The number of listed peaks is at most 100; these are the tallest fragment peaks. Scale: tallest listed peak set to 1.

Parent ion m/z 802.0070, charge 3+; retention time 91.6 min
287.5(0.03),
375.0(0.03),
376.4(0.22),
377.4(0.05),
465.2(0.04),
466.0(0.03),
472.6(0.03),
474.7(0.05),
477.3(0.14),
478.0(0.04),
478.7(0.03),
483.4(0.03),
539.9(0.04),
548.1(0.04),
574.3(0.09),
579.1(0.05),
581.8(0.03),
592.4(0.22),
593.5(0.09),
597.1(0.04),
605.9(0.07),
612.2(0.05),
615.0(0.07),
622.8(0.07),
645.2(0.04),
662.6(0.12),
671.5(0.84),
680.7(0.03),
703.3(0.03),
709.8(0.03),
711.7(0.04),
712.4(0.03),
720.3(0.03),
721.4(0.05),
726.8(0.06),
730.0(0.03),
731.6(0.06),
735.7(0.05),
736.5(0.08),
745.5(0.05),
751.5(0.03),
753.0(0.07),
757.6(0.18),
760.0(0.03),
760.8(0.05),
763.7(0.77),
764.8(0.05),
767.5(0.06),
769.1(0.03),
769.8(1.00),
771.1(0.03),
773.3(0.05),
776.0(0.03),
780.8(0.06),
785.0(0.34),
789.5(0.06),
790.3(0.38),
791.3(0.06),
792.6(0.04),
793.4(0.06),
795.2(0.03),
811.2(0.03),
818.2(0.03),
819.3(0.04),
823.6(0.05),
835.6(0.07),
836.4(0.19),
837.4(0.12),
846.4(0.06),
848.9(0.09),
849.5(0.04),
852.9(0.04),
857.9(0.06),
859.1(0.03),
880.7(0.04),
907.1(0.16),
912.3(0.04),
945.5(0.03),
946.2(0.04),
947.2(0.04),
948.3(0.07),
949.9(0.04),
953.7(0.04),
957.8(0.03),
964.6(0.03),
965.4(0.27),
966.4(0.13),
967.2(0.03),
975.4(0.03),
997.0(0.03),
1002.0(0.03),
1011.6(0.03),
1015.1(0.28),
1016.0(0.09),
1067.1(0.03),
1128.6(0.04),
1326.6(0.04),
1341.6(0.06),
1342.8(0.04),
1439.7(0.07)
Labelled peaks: 376.4: y1; 377.4: y1 13C; 477.3: y2; 574.3: y3-18; 592.4: y3; 593.5: y3 13C; 662.6: b4; 671.5: b10-98^2; 721.4: y4; 769.8: p-98^3; 785.0: b11^2; 836.4: y5; 837.4: y5 13C; 907.1: b13^2; 965.4: y6; 966.4: y6 13C; 1015.1: b15^2; 1326.6: b9; 1341.6: b10-98; 1342.8: b10-98 13C; 1439.7: b10
Candidates: {"(tmt)-ESSES(ph)TNT(ph)TIEDEDTK(tmt)": 0.20, "(tmt)-ES(ph)SESTNT(ph)TIEDEDTK(tmt)": 0.15, "(tmt)-ESS(ph)ESTNT(ph)TIEDEDTK(tmt)": 0.15, "(tmt)-ESSEST(ph)NT(ph)TIEDEDTK(tmt)": 0.10}
These differ only in where the modification sits.

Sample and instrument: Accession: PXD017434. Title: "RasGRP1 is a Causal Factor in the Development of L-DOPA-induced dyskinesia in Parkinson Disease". Sample: Mus musculus. Sample conditions: material: striatum; treatment: L-DOPA; extract: phosphopeptide enrichment (Fe-NTA). Peptides were generated by digestion with trypsin. Measured on Orbitrap Fusion (CID). The fragment scans are low resolution (about ±0.5 m/z).